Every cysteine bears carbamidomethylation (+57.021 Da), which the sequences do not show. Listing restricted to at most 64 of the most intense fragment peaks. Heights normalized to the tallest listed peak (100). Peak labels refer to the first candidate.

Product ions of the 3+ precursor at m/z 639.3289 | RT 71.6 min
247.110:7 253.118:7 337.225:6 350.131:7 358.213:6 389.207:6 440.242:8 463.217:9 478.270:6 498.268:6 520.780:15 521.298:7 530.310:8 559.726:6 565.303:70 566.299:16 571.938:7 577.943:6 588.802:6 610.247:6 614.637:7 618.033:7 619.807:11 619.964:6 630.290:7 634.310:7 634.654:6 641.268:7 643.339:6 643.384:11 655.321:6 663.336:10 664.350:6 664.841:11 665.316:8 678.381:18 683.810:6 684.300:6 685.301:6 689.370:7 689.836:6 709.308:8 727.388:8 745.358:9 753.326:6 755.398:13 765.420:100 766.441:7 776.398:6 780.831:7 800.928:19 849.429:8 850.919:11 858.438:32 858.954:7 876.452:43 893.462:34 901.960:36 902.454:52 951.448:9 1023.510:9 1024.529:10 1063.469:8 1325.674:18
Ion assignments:
* 478.270 = y4
* 565.303 = y5
* 678.381 = y6
* 765.420 = y7
* 893.462 = y8
* 520.780 = y9++
* 1325.674 = y12
* 663.336 = y12++
* 727.388 = y13++
* 800.928 = y14++
* 858.438 = y15++
* 901.960 = y16++
* 463.217 = b4
* 876.452 = b8
* 1023.510 = b9
* 619.807 = b11++
* 849.429 = y15-H2O++
* 902.454 = y16++ isotope
Candidate peptides:
1. LSDFKPSTFQSLSSMLK | 99%
Modified residues: none
Calculated monoisotopic mass: 1914.9761 Da
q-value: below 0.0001

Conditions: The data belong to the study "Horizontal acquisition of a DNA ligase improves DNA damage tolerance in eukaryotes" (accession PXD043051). Sampled organism(s): Adineta vaga. The sample: material: whole animal soluble protein extract. enzyme=trypsin. Which instrument? timsTOF Pro.